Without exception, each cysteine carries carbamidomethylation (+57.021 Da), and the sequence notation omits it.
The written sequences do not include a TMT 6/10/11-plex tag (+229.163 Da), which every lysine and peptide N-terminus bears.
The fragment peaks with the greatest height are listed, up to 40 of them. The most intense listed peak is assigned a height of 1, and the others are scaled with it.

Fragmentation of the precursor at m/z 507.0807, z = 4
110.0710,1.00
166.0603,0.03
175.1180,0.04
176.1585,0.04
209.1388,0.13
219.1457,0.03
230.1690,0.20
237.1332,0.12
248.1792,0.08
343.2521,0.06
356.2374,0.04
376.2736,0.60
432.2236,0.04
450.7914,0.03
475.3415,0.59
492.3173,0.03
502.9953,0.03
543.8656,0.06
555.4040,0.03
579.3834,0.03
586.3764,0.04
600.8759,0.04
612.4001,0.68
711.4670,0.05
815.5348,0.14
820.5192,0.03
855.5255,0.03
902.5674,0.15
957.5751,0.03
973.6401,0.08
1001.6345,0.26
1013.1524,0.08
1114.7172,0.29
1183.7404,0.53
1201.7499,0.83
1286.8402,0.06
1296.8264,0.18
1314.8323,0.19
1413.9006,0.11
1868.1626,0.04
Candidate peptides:
- LKDSVLSIVHVK | 99%
Mods: only the fixed ones | Monoisotopic mass: 2024.2966 Da | Precursor error: -1.4 ppm | Bonds covered: 10 of 11 | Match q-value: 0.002 | Source protein: C-Jun-amino-terminal kinase-interacting protein 4 (NEMVEDRAFT_v1g87399, A7RNC5) | Organism: Nematostella vectensis | Precursor neutral mass: 2024.294 Da | Residues the ladder does not order: K2-D3
Fragment assignments: y1 376.2736, y2 475.3415, y3 612.4001, y4 711.4670, y4++ 356.2374, b1 343.2521, b3 815.5348, b4 902.5674, b5 1001.6345, b6 1114.7172, b7 1201.7499, b8 1314.8323, b9 1413.9006, b5-H2O++ 492.3173, b7-H2O 1183.7404, b8-H2O 1296.8264, a5 973.6401, a8 1286.8402, precursor++ 1013.1524, internal-VH-CO 209.1388, internal-VH 237.1332, immonium H 110.0710, whole tag 230.1690

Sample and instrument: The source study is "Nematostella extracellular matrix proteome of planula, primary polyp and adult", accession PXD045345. The sample under study is from Nematostella vectensis. Enzyme: trypsin. Instrument for these spectra: Q Exactive.